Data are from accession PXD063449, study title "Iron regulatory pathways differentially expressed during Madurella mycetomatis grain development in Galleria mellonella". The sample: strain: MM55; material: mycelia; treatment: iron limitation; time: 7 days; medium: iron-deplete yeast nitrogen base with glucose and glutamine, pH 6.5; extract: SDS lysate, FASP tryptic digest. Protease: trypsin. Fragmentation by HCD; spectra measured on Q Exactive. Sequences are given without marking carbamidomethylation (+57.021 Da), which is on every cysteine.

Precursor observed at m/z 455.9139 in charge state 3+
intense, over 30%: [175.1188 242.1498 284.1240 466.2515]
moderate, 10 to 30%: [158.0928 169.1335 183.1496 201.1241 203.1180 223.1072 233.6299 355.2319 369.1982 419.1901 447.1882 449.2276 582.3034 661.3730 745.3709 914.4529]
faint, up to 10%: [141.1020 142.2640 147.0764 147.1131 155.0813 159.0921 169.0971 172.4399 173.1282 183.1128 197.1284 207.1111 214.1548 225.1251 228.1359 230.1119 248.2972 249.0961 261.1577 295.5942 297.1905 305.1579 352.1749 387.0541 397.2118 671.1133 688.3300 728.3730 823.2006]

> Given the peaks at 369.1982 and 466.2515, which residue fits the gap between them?
Spacing 97.0533 -> proline (P), residue mass 97.0528.

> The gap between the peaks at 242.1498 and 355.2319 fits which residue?
The spacing comes out at 113.0821. That corresponds to leucine or isoleucine (L/I), residue mass 113.0841.

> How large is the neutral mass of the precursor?
1364.720 Da, from (m/z − 1.00728) × 3.

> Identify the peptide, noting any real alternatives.
1. IQLPADYVPGHR	0.99

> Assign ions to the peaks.
141.1020 internal PA-CO, 155.0813 internal PG, 158.0928 y1-NH3, 169.0971 internal PA, 169.1335 internal VP-CO, 175.1188 y1, 197.1284 internal VP, 214.1548 a2, 225.1251 b2-NH3, 233.6299 y4^2+, 242.1498 b2, 284.1240 internal PAD, 352.1749 y3-NH3, 355.2319 b3, 369.1982 y3, 447.1882 internal PADY, 449.2276 y4-NH3, 466.2515 y4, 728.3730 y6, 914.4529 y8